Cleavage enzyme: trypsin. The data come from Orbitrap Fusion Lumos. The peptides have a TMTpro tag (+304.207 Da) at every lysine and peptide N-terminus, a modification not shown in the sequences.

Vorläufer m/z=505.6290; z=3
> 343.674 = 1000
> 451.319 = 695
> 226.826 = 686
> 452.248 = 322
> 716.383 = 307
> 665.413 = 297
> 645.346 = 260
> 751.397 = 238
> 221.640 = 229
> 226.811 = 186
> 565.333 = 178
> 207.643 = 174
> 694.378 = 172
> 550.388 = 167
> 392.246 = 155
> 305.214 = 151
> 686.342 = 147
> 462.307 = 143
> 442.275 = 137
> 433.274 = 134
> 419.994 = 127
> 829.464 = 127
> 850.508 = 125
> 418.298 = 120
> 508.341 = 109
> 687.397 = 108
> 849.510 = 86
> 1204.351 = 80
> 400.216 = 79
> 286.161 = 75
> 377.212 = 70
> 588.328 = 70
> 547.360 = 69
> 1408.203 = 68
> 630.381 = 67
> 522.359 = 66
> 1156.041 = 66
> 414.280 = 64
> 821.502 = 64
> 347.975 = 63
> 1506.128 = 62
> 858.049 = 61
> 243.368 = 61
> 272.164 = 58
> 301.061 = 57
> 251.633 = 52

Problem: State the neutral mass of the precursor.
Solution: Take the m/z, subtract 1.00728, multiply what remains by 3, and you get 1513.865 Da.

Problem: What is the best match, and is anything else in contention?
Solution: M[+15.9949]LEGVDVK (99%)

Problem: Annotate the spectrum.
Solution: 451.319 -> y1, 550.388 -> y2, 665.413 -> y3, 821.502 -> y5, 452.248 -> b1, 565.333 -> b2, 694.378 -> b3, 751.397 -> b4, 630.381 -> b3-CH4SO, 687.397 -> b4-CH4SO, 305.214 -> cleaved tag
Likely interfering peptide: HEDLAGNLWR (3+, m/z 505.61): 588.328 -> y4, 645.346 -> y5, 686.342 -> b3, 716.383 -> y6, 829.464 -> y7